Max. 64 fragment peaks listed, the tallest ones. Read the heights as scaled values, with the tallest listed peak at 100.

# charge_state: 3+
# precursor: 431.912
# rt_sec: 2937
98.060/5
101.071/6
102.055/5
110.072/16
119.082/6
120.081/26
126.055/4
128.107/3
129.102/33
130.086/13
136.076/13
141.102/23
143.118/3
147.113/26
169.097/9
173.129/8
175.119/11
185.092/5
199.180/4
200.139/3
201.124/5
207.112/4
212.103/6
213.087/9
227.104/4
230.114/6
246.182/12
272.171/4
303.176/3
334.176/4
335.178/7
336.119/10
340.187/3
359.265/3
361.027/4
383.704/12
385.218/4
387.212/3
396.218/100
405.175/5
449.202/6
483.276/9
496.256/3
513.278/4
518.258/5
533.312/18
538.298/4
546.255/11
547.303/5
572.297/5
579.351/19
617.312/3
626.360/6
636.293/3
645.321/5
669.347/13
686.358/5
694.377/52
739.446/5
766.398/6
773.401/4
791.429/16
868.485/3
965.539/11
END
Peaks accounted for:
y1+ 147.113
y3+ 385.218
y4+ 513.278
y5+ 626.360
y6+ 739.446
y7+ 868.485
y8+ 965.539
y8++ 483.276
y9++ 547.303
b2+ 201.124
y1-H2O+ 129.102
y1-NH3+ 130.086
y4-NH3+ 496.256
y9-H2O++ 538.298
a2+ 173.129
immonium Q 101.071
immonium E 102.055
immonium H 110.072
Assignment: VTQPELIQTHK
ID confidence: secure
Lower-ranked matches: none
Modifications: none
Elemental formula: C57H96N16O18
Calculated monoisotopic mass: 1292.7089 Da
Bonds covered: 8 of 10
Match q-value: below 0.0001
Organism: Homo sapiens
Measured neutral mass: 1292.714 Da

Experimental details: Sample from Homo sapiens. Experimental condition: material: anti-Flag immunoprecipitate from whole-cell lysate; extract: Flag affinity pull-down, SDS-PAGE gel bands. Enzyme: trypsin. The spectra come from Q Exactive HF, and fragmentation was by HCD.